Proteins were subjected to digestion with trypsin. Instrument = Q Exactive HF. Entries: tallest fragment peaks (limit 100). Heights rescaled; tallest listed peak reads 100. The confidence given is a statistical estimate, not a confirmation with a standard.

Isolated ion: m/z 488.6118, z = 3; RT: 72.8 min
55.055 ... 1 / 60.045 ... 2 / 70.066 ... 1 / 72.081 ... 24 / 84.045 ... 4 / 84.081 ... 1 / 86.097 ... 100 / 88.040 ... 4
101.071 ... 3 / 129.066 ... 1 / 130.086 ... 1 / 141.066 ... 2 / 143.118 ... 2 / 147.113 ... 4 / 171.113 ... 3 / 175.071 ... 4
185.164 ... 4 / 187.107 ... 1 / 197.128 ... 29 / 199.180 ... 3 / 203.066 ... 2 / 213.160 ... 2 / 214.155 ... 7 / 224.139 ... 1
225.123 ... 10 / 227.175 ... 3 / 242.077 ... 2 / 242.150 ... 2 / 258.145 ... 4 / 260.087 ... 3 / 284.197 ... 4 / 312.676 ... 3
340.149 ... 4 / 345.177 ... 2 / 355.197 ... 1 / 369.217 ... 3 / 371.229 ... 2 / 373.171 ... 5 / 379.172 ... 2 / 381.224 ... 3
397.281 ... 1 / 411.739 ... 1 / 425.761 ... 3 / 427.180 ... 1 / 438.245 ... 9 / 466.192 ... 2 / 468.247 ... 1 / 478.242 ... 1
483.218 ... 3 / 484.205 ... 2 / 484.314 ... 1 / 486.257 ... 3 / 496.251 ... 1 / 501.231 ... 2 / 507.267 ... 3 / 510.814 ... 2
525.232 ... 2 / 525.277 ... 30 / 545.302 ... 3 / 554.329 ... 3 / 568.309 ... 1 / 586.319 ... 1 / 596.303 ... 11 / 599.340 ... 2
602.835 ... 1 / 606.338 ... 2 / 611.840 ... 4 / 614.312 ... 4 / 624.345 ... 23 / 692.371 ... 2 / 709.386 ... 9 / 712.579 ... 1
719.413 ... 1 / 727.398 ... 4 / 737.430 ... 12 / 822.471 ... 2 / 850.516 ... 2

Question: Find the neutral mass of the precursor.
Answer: 1462.814 Da, i.e. (m/z − 1.00728) × 3.

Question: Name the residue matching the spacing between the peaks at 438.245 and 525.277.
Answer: Spacing 87.032 -> serine (S), residue mass 87.032.

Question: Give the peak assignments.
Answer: y1 (147.113) | y3 (381.224) | y4 (438.245) | y5 (525.277) | y6 (624.345) | y6++ (312.676) | y7 (737.430) | y7++ (369.217) | y8 (850.516) | y8++ (425.761) | y10++ (510.814) | y11++ (554.329) | y12++ (611.840) | b2 (242.150) | b5 (501.231) | b6 (614.312) | b7 (727.398) | y1-NH3 (130.086) | y5-H2O (507.267) | y6-H2O (606.338) | y7-H2O (719.413) | y12-H2O++ (602.835) | b2-H2O (224.139) | b2-NH3 (225.123) | b3-NH3 (340.149) | b4-NH3 (427.180) | b5-H2O (483.218) | b5-NH3 (484.205) | b6-H2O (596.303) | b7-H2O (709.386) | b8-H2O (822.471) | a1 (101.071) | a2 (214.155) | a6 (586.319) | int. GL-CO (143.118) | int. GL (171.113) | int. DS-CO (175.071) | int. LV-CO (185.164) | int. VS (187.107) | int. LL-CO (199.180) | int. DS (203.066) | int. LV (213.160) | int. LL (227.175) | int. DSG-H2O (242.077) | int. SGL (258.145) | int. DSG (260.087) | int. GLL (284.197) | int. SGLL (371.229) | int. LDSG (373.171) | int. SGPH (379.172) | int. GLLL (397.281) | imm S (60.045) | imm P (70.066) | imm V (72.081) | imm Q-NH3 (84.045) | imm K-NH3 (84.081) | imm L/I (86.097) | imm D (88.040)

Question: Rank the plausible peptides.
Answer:
1) QLDSGLLLVSGPHK (high)

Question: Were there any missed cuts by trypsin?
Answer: None present.

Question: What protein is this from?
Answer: 60S ribosomal protein L6 (CNAG_02234, J9VSJ2), residues 115 to 128.

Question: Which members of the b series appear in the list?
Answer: b2, b5, b6 and b7.

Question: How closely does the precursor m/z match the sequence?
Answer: Theoretical m/z = 488.6121, thus error = -0.6 ppm.